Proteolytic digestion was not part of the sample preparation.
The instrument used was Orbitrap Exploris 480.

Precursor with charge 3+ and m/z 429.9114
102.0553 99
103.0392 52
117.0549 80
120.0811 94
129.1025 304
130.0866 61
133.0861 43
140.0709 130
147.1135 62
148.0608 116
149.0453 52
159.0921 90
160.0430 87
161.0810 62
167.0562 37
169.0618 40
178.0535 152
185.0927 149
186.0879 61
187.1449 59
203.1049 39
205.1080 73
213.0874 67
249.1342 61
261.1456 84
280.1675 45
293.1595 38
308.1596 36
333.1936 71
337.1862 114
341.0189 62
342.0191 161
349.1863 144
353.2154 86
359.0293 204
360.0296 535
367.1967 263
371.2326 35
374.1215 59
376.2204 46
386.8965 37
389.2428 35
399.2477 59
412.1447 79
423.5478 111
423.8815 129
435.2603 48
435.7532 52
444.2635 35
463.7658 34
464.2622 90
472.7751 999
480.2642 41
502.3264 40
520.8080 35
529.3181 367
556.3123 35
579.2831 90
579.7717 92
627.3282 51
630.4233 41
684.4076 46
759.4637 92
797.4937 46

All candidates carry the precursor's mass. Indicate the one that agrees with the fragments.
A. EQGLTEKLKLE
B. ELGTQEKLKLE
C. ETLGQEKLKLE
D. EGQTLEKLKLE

The answer is C, ETLGQEKLKLE.

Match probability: 99%
What each peak is:
- a1, 102.0553
- y1, 148.0608
- a2, 203.1049
- b2-H2O, 213.0874
- y2, 261.1456
- y9^3, 353.2154
- y3-H2O, 371.2326
- y10^3, 386.8965
- y3, 389.2428
- y7-H2O^2, 435.2603
- y7-NH3^2, 435.7532
- y7^2, 444.2635
- y8-H2O^2, 463.7658
- y8-NH3^2, 464.2622
- y8^2, 472.7751
- y4, 502.3264
- y9-NH3^2, 520.8080
- y9^2, 529.3181
- y5, 630.4233
- y6, 759.4637